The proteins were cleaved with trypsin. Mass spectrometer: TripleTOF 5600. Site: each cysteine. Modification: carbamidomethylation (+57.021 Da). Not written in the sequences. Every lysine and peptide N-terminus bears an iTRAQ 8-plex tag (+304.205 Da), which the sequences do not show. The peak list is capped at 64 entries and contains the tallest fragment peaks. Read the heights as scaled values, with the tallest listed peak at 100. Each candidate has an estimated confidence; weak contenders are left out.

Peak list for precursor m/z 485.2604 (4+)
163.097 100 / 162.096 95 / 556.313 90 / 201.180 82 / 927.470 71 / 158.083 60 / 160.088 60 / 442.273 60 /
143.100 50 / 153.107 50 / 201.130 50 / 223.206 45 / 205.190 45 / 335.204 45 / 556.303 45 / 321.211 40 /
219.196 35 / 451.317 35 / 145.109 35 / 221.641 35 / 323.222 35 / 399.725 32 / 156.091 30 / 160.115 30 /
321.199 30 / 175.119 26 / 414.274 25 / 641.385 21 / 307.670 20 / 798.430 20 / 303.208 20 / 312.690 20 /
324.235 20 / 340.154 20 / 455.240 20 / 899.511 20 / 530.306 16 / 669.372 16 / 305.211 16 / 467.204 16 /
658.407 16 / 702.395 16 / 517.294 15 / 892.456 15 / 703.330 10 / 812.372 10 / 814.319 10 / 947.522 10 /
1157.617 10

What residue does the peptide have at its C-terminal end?
Lysine, i.e. K.

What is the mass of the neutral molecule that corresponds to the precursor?
M = (m/z − 1.00728) × 4 = 1937.012 Da.

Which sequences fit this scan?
{"HNIEEVEANM[+15.9949]K": "very high, 98%"}

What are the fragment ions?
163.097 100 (none) / 162.096 95 (none) / 556.313 90 (b2) / 201.180 82 (none) / 927.470 71 (b5) / 158.083 60 (none) / 160.088 60 (none) / 442.273 60 (b1) /
143.100 50 (none) / 153.107 50 (none) / 201.130 50 (none) / 223.206 45 (none) / 205.190 45 (none) / 335.204 45 (b3(2+)) / 556.303 45 (none) / 321.211 40 (none) /
219.196 35 (none) / 451.317 35 (y1) / 145.109 35 (none) / 221.641 35 (b1(2+)) / 323.222 35 (none) / 399.725 32 (b4(2+)) / 156.091 30 (none) / 160.115 30 (none) /
321.199 30 (none) / 175.119 26 (none) / 414.274 25 (a1) / 641.385 21 (none) / 307.670 20 (none) / 798.430 20 (b4) / 303.208 20 (none) / 312.690 20 (none) /
324.235 20 (none) / 340.154 20 (none) / 455.240 20 (b5-18(2+)) / 899.511 20 (none) / 530.306 16 (none) / 669.372 16 (none) / 305.211 16 (intact tag) / 467.204 16 (none) /
658.407 16 (none) / 702.395 16 (none) / 517.294 15 (none) / 892.456 15 (none) / 703.330 10 (none) / 812.372 10 (none) / 814.319 10 (none) / 947.522 10 (none) /
1157.617 10 (none)

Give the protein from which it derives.
Coiled-coil domain-containing protein 22 (CCDC22, A0ABI7W8B4), residues 346 to 356.

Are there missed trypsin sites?
No missed cleavages.

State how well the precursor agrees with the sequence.
Error -0.7 ppm vs. calculated m/z 485.2607.